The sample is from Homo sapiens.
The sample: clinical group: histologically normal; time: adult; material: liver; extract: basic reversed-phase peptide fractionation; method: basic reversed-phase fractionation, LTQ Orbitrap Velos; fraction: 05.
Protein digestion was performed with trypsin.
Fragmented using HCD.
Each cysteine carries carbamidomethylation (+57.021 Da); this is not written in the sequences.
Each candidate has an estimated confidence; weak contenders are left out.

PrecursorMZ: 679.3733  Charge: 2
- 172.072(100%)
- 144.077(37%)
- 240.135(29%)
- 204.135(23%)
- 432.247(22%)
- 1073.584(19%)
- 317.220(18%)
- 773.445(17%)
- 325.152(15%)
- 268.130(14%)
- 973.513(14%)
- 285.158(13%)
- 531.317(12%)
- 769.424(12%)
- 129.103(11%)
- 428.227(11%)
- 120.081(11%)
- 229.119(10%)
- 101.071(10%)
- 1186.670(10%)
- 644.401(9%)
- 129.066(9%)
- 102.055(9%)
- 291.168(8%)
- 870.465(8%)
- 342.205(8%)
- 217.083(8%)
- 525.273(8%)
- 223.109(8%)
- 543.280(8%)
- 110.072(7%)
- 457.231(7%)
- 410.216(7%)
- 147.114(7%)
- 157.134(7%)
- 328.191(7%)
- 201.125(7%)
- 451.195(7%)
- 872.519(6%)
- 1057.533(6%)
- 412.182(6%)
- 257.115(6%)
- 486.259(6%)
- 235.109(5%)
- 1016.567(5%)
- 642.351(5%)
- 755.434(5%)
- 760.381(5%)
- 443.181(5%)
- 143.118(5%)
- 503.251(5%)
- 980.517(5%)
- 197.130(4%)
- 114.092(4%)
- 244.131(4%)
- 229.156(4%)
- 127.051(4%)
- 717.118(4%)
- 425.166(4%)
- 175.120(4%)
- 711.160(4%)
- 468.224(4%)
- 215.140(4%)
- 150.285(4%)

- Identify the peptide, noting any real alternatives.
  [Carbamyl]-QLGGSVELVDIGK
Estimated probability: 99%

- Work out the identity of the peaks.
  - Imm-Q, 101.071
- Imm-E, 102.055
- y1-H2O, 129.103
- a1, 144.077
- y1, 147.114
- b1, 172.072
- internal VE-CO, 201.125
- y2, 204.135
- internal VE, 229.119
- internal GSV, 244.131
- b2-NH3, 268.130
- b2, 285.158
- y3, 317.220
- b3-NH3, 325.152
- internal LVD, 328.191
- internal VEL, 342.205
- y4, 432.247
- internal ELVD, 457.231
- b5-H2O, 468.224
- y5, 531.317
- y6, 644.401
- y7-H2O, 755.434
- y7, 773.445
- y8, 872.519
- y10, 1016.567
- y11, 1073.584
- y12, 1186.670